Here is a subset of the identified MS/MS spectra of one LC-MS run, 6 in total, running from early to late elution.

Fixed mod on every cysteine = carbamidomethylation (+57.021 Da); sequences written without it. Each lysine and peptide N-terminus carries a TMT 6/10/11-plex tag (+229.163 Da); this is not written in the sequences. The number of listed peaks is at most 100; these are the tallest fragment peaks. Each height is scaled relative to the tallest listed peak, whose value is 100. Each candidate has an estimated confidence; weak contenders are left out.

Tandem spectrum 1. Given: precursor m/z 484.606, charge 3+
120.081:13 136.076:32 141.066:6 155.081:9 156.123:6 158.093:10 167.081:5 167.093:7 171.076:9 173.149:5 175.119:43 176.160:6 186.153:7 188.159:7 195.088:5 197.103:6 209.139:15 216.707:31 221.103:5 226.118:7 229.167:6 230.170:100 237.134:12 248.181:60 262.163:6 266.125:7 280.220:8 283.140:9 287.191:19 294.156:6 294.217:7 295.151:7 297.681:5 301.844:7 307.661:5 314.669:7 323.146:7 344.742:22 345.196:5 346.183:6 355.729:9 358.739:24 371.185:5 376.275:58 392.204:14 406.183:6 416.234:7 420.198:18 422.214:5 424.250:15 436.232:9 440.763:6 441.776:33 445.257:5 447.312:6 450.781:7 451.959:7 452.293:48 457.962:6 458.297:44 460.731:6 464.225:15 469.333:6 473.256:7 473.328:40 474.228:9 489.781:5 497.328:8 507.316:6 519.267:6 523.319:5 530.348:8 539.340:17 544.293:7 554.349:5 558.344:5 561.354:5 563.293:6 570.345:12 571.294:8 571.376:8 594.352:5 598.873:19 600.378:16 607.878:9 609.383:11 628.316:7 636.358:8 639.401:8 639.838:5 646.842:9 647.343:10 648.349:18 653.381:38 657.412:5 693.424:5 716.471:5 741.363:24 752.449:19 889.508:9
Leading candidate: GPIGRNGPQGNR
Chance of being right: 90%
Mods: only the fixed ones; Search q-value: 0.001; Neutral mass: 1450.796 Da
Fragment assignments:
158.09  y1-NH3
175.12  y1
230.17  whole tag
287.19  b1
346.18  y3
355.73  b5 2+
469.33  a3
497.33  b3
554.35  b4
571.29  y5
628.32  y6
693.42  b5-NH3

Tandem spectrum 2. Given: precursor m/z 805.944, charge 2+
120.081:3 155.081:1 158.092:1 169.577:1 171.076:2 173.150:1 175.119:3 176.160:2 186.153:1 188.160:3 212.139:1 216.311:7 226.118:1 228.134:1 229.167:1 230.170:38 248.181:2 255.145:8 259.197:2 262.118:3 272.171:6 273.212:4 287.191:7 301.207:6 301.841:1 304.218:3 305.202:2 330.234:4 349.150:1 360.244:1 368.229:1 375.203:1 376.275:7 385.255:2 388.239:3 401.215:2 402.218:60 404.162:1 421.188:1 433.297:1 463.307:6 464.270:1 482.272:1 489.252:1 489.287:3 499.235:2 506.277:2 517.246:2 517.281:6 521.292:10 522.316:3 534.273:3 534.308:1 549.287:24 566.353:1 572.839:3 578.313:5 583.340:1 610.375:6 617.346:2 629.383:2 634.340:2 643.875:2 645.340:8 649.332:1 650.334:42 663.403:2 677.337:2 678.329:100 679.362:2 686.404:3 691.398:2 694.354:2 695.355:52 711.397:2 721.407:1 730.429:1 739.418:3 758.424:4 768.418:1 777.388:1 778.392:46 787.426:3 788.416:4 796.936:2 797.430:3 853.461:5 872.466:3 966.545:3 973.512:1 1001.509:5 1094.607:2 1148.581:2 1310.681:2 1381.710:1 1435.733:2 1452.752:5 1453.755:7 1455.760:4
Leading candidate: ASEQLNEFSK
Chance of being right: 90%
Mods: only the fixed ones; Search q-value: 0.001; Neutral mass: 1609.873 Da
Fragment assignments:
120.08  imm. F
230.17  whole tag
273.21  a1
301.21  b1
360.24  a2
376.28  y1
388.24  b2
463.31  y2
489.29  a3
517.28  b3
610.38  y3
617.35  a4
645.34  b4
721.41  y4-H2O
730.43  a5
739.42  y4
758.42  b5
796.94  parent-H2O 2+
797.43  parent-NH3 2+
853.46  y5
872.47  b6
966.55  y6
973.51  a7
1001.51  b7
1094.61  y7
1148.58  b8
1310.68  y9

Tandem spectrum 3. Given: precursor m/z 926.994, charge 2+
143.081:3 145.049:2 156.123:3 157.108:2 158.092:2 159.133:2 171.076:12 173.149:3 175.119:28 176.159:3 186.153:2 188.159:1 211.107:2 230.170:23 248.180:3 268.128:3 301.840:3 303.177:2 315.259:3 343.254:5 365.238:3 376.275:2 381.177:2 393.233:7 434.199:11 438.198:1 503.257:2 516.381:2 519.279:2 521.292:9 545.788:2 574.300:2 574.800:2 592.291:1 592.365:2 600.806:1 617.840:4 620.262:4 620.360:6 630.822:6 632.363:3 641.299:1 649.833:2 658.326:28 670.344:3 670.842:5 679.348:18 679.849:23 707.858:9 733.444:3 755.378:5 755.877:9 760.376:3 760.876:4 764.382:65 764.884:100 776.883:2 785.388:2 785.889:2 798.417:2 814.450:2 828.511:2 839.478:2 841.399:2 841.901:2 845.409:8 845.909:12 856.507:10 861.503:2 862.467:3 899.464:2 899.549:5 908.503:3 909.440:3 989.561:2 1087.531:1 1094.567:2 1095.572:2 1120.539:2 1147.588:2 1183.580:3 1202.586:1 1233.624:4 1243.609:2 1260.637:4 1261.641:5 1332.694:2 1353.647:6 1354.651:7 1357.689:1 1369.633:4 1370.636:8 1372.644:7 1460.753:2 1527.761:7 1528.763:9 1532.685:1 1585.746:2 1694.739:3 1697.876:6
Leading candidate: YQVIQQVTCISRE
Chance of being right: 90%
Mods: only the fixed ones; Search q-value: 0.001; Neutral mass: 1851.973 Da
Fragment assignments:
230.17  whole tag
365.24  a1
393.23  b1
521.29  b2
592.37  a3
620.36  b3
733.44  b4
861.50  b5
989.56  b6
1120.54  y9
1233.62  y10
1332.69  y11
1460.75  y12

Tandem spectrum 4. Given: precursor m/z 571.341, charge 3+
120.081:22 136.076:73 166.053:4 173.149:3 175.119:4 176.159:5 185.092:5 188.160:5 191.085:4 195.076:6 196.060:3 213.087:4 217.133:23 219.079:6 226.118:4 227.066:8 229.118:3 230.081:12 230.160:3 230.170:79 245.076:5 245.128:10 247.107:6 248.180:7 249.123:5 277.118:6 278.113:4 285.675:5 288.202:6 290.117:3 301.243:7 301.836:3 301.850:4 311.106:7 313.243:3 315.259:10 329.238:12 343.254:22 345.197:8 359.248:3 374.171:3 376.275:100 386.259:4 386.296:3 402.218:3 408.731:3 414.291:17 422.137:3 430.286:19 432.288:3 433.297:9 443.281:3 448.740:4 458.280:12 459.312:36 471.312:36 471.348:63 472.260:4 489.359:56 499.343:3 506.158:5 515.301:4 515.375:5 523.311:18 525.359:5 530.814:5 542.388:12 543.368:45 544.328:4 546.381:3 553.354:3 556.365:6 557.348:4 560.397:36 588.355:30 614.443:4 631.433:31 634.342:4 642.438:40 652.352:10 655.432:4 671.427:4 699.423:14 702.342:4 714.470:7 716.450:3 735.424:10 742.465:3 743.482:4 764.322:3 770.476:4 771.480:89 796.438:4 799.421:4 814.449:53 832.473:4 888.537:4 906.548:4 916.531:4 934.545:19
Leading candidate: VTLVEYM(ox)AAIK
Chance of being right: 99%
Mods: oxidation on M7; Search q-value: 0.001; Neutral mass: 1711.001 Da
Fragment assignments:
136.08  imm. Y
191.09  internal M(ox)A-CO
219.08  internal M(ox)A
229.12  internal VE
230.17  whole tag
290.12  internal M(ox)AA
301.24  a1
311.11  internal YM(ox)
329.24  b1
359.25  y1-NH3
376.28  y1
430.29  b2
471.35  y2-H2O
489.36  y2
515.38  a3
525.36  b3-H2O
542.39  y3-H2O
543.37  b3
560.40  y3
614.44  a4
631.43  y4
642.44  b4
714.47  y5-CH4SO
743.48  a5
771.48  b5
906.55  a6
916.53  b6-H2O
934.55  b6

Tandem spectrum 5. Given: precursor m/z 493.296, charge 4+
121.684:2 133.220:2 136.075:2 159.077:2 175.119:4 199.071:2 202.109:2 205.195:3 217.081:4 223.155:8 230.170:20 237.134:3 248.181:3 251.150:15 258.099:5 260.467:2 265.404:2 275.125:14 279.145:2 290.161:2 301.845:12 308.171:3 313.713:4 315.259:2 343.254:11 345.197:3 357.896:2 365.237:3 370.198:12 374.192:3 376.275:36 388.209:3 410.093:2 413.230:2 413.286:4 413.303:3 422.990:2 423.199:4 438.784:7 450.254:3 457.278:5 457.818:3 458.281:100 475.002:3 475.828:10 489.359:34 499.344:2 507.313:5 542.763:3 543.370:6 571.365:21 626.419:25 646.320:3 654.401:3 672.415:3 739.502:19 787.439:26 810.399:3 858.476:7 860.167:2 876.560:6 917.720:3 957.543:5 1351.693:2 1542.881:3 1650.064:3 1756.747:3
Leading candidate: LDITDAVHHLHLK
Chance of being right: 99%
Mods: only the fixed ones; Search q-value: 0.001; Neutral mass: 1969.155 Da
Fragment assignments:
199.07  internal TD-H2O
217.08  internal TD
223.16  internal HL-CO
230.17  whole tag
237.13  internal VH
251.15  internal HL
275.13  internal HH
308.17  internal AVH
313.71  y3 2+
315.26  a1
343.25  b1
374.19  internal VHH
376.28  y1
388.21  internal HHL
423.20  internal DAVH
438.78  y5 2+
458.28  b2
489.36  y2
507.31  y6 2+
543.37  a3
571.37  b3
626.42  y3
654.40  b4-H2O
672.42  b4
739.50  y4
787.44  b5
858.48  b6
876.56  y5
957.54  b7

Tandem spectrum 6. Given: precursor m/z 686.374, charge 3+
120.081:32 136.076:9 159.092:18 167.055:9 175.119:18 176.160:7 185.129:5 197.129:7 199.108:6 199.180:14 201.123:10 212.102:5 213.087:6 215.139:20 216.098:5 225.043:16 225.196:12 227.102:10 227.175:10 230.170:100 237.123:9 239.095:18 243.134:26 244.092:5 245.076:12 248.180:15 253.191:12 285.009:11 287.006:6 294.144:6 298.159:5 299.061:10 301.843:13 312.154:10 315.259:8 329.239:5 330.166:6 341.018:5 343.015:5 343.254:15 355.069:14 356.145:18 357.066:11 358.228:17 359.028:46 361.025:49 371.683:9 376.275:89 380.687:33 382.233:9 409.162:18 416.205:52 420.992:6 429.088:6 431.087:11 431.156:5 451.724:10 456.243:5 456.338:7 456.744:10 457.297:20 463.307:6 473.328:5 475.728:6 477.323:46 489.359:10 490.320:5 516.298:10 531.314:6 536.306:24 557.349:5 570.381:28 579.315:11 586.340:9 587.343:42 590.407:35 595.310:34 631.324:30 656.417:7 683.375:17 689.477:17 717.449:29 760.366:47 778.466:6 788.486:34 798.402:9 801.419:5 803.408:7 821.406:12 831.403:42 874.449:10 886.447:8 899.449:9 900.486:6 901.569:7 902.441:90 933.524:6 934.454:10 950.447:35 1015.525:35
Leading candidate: QVLFALEQTDFCK
Chance of being right: 99%
Mods: only the fixed ones; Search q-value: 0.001; Neutral mass: 2056.100 Da
Fragment assignments:
120.08  imm. F
230.17  whole tag
358.23  b1
376.28  y1
457.30  b2
536.31  y2
570.38  b3
683.38  y3
717.45  b4
788.49  b5
798.40  y4
899.45  y5
901.57  b6

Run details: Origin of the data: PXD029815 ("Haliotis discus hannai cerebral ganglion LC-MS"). organism=Haliotis discus hannai. The study asks why abalone movement behaviour differs between day and night. Cerebral ganglia of Haliotis discus hannai were collected at midnight (group D) and noon (group L) and compared by TMT quantitative proteomics; the labelled peptide mix was fractionated into 10 fractions, each run once. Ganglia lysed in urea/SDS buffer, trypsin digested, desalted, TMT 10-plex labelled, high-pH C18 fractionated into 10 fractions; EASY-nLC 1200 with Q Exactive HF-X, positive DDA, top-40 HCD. Conditions of this sample: run type: fraction series; material: cerebral ganglion; time of day: 00:00 (group D) and 12:00 (group L) mixed in TMT set. Protein cleavage by trypsin. The fragmentation method was HCD.